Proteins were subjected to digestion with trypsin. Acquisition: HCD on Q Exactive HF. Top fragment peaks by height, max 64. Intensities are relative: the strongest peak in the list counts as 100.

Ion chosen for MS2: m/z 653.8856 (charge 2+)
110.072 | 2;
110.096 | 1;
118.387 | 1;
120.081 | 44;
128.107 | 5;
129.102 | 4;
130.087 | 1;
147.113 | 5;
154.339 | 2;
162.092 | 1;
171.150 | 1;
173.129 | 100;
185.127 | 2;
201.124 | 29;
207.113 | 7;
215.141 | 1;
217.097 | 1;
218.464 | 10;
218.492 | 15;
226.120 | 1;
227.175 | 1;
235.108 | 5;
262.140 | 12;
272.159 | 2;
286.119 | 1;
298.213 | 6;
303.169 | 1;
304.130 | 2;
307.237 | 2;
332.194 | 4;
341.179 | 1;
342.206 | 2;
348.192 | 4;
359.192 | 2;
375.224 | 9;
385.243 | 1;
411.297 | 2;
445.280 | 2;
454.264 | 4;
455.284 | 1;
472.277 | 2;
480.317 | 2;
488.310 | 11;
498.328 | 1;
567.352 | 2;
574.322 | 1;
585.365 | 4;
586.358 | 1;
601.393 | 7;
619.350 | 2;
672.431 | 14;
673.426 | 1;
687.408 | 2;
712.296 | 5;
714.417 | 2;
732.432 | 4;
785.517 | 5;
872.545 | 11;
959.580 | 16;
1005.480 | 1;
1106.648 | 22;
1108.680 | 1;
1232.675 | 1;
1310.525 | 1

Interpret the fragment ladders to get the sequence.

The precursor is at m/z 653.8856, its charge is 2+, and its neutral mass is 1305.757 Da.

y ladder from the C-terminus, baseline water + proton = 19.018:
y1 147.113: +128.095 = K
y2 262.140: +115.027 = D
y3 375.224: +113.084 = L/I
y4 488.310: +113.086 = L/I
y5 601.393: +113.083 = L/I
y6 672.431: +71.038 = A
y7 785.517: +113.086 = L/I
y8 872.545: +87.028 = S
y9 959.580: +87.035 = S
y10 1106.648: +147.068 = F
Going from the last y ion to the whole peptide (MH+): 200.12 = a gap (could be L/I + S, or T + V, in either order)

b series, N-terminal residue first, counted from a proton (1.007):
b2 201.124: +200.117 = a gap (could be L/I + S, or T + V, in either order)
b3 348.192: +147.068 = F

Combined: [gap 200.117]FSSLALLLDK. These steps give only the mass of each gap. Read L as L or I.

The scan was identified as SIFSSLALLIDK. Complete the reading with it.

200.117 = SI (calculated 200.116)
Total: 1305.754 Da calculated, 1305.757 Da from the precursor.

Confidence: 0.99
Fragment assignments: 120.081 immonium F, 129.102 y1-18, 130.087 y1-17, 147.113 y1, 173.129 a2, 185.127 int. LA, 201.124 b2, 207.113 int. FS-28, 217.097 int. FS-18, 227.175 int. LL, 235.108 int. FS, 262.140 y2, 272.159 int. SLA, 298.213 int. LAL, 348.192 b3, 359.192 int. SSLA, 375.224 y3, 385.243 int. SLAL, 411.297 int. LALL, 455.284 int. LLID, 488.310 y4, 601.393 y5, 672.431 y6, 785.517 y7, 872.545 y8, 959.580 y9, 1106.648 y10